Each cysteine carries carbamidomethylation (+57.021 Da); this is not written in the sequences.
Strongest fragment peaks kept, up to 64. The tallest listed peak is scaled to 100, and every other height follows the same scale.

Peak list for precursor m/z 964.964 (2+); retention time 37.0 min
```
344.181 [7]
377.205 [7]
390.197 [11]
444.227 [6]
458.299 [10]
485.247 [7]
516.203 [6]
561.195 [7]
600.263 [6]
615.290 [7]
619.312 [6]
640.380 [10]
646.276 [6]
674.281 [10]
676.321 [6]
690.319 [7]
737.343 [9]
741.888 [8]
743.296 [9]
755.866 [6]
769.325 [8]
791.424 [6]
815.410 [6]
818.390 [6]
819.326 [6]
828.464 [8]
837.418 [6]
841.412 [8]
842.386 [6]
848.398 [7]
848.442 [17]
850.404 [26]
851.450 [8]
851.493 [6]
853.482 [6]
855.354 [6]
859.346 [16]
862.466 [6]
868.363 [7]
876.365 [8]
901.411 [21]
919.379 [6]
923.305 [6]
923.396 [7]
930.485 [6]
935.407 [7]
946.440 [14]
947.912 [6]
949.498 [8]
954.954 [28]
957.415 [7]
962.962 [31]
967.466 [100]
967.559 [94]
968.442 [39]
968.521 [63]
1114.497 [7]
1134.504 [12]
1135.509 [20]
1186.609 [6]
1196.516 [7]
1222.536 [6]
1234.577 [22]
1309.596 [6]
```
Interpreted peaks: 377.205 -> y3 +TEK | 859.346 -> y7 | 1196.516 -> y10 +SHL | 1309.596 -> y11 +L | 344.181 -> b3 +ETL | 841.412 -> y14-NH3++ | 818.390 -> b14-H2O++
Proposed peptide: ETLIYLSHLDHDDTEK [high, 90%]
Chemical formula: C84H129N21O31
From protein: Protein EXPORTIN 1A (XPO1, Q9SMV6)
Residues: 462-477
Measured neutral mass: 1927.913 Da
Order not fixed by the main ion series: E1-L3, I4-Y5, S7-L9, D10-D13, T14-K16

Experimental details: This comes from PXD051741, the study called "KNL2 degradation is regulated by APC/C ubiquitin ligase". This sample is of Arabidopsis thaliana origin. The sample: extract: IgG bead affinity purification, in-gel tryptic digest. Proteolysis was carried out with trypsin. Tandem mass spectra were obtained on maXis.